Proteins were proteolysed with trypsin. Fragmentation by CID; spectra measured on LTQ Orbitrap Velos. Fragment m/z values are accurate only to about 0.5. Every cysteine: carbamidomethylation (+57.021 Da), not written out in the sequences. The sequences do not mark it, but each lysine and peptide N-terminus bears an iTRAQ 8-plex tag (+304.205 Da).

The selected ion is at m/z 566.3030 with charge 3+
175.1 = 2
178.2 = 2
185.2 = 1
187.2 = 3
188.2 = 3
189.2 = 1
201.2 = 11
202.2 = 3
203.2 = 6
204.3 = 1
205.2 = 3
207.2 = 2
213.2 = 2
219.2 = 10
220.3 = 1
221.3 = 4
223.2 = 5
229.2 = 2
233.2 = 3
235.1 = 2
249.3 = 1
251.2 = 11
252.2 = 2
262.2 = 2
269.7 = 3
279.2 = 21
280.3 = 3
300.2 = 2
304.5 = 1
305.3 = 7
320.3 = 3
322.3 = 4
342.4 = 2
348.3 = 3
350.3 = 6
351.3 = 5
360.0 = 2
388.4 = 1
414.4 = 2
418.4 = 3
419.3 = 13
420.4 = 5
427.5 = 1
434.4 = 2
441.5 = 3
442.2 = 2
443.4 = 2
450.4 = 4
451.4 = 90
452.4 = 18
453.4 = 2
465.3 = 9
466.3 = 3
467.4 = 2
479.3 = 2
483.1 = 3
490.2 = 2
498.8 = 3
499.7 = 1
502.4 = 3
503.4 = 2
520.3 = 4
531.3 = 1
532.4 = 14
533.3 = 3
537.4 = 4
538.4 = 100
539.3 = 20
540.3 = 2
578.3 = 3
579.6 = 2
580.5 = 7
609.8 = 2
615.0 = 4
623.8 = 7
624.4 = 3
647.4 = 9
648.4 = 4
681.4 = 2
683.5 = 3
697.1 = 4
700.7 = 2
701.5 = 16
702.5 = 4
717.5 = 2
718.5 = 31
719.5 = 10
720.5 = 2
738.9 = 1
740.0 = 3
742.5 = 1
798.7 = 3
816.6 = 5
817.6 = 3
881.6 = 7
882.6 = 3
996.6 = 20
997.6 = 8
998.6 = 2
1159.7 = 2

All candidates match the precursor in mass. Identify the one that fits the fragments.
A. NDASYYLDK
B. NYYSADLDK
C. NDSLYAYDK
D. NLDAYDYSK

D
Ion types: b and y; matched: 3 for A, 2 for B, 3 for C and 14 for D.

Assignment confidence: 99%
Annotation:
y2 538.4
y1 451.4
b4 718.5
y2 isotope 539.3
b6 996.6
y1 isotope 452.4
y3 701.5
b2 532.4
b1 419.3
b4 isotope 719.5
b3 647.4
b6 isotope 997.6
b7++ 580.5
b5 881.6
y4 816.6
y3 isotope 702.5
b3 isotope 648.4
b2 isotope 533.3
y3-H2O 683.5
y4 isotope 817.6
b5 isotope 882.6
b6++ 498.8
b7 1159.7